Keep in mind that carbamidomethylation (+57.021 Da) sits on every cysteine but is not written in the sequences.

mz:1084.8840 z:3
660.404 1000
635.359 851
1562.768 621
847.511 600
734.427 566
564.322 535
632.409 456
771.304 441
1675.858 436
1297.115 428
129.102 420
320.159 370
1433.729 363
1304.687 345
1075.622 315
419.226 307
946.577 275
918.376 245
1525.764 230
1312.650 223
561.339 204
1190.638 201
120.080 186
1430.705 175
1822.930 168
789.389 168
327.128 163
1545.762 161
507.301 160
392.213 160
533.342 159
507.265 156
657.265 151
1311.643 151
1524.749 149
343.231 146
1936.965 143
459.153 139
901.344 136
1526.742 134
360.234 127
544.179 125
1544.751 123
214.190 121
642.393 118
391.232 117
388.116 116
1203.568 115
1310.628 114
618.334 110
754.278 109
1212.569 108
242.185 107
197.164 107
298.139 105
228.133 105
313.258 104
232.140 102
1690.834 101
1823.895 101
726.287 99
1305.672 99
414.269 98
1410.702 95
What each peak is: [(360.234, "y3 +GRK"), (507.301, "y4 +F"), (564.322, "y5 +G"), (635.359, "y6 +A"), (734.427, "y7 +V"), (847.511, "y8 +L"), (946.577, "y9 +V"), (1075.622, "y10 +E"), (1190.638, "y11 +D"), (1304.687, "y12 +N"), (1433.729, "y13 +E"), (1562.768, "y14 +E"), (1675.858, "y15 +I"), (1822.930, "y16 +F"), (1936.965, "y17 +N"), (1297.115, "y23++"), (242.185, "b2 +KI"), (343.231, "b3 +T"), (414.269, "b4 +A"), (561.339, "b5 +F"), (660.404, "b6 +V"), (1203.568, "b11"), (1430.705, "b13 +LN"), (789.389, "b14++ +F"), (129.102, "y1-H2O"), (618.334, "y6-NH3"), (1544.751, "y14-H2O"), (642.393, "b6-H2O"), (214.190, "a2"), (533.342, "a5"), (632.409, "a6"), (228.133, "int(LN)"), (320.159, "int(TAF)"), (327.128, "int(PND)"), (419.226, "int(TAFV)"), (544.179, "int(PNDGC)"), (657.265, "int(PNDGCL)"), (120.080, "F immonium"), (1545.762, "y14-H2O iso1")]
Top hit: KITAFVPNDGCLNFIEENDEVLVAGFGRK
Assignment confidence: 0.99
Elemental formula: C145H226N38O45S
Monoisotopic mass: 3251.6285 Da
Intensity explained: 76%
Cleavages seen: 21 of 28
Source protein: Small ribosomal subunit protein uS12 (RPS23, P62266)
Position in protein: 80-108
Species: Homo sapiens
Observed mass: 3251.630 Da

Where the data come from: Material from Homo sapiens was analysed. Experimental condition: clinical group: histologically normal; time: fetal; material: testis; extract: basic reversed-phase peptide fractionation; method: basic reversed-phase fractionation, LTQ Orbitrap Elite; fraction: 24. The proteins were cleaved with trypsin. Fragmentation by HCD.